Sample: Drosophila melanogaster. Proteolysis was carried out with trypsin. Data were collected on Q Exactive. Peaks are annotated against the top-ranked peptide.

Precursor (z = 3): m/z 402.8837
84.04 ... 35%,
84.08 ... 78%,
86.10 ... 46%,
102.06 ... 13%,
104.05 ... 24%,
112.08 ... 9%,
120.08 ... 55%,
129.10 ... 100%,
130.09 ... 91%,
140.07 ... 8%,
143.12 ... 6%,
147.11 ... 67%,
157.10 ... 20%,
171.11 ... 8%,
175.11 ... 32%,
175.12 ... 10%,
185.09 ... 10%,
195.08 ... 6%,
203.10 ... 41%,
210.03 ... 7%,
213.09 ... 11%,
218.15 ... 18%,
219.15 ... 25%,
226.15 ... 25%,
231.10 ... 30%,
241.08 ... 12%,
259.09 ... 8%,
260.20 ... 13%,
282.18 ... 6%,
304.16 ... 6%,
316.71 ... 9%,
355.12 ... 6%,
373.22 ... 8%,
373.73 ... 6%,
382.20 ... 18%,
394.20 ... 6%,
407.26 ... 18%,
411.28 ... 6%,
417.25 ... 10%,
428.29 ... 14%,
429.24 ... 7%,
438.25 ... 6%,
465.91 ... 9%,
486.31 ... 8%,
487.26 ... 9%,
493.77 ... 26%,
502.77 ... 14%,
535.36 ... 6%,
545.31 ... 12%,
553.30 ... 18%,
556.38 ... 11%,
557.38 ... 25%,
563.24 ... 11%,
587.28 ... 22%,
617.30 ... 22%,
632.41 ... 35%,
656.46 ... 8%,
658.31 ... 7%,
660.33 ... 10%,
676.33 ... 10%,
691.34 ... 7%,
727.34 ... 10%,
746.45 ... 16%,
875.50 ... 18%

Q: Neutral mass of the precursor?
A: By the relation M = (m/z − 1.00728) × 3, M is 1205.629 Da.

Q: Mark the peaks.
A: y1-H2O = 129.10, y1-NH3 = 130.09, imm K-NH3 = 84.08, y1 = 147.11, imm F = 120.08, imm L/I = 86.10, b2 = 203.10, y5 = 632.41, imm E-H2O = 84.04, a2 = 175.11, int TE = 231.10, y8-H2O^2 = 493.77, int PK = 226.15, y3 = 407.26, y9^2 = 553.30, y7 = 875.50, y6 = 746.45, y8^2 = 502.77, y2 = 260.20, imm E = 102.06, int EE-H2O = 241.08, int TE-H2O = 213.09, b2-H2O = 185.09, y5^2 = 316.71, int PKFI = 486.31, int PKF = 373.22, int EE = 259.09, y7-H2O^2 = 429.24, y7^2 = 438.25, y4 = 535.36, y6^2 = 373.73

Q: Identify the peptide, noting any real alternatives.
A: TTEENPKFIK
Posterior probability: 99%

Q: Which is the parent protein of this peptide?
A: Elongation factor 1-alpha 1 (eEF1alpha1, P08736), residues 386 to 395.

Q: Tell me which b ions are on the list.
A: b2.

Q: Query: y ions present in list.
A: y1, y2, y3, y4, y5, y6, y7, y8 and y9.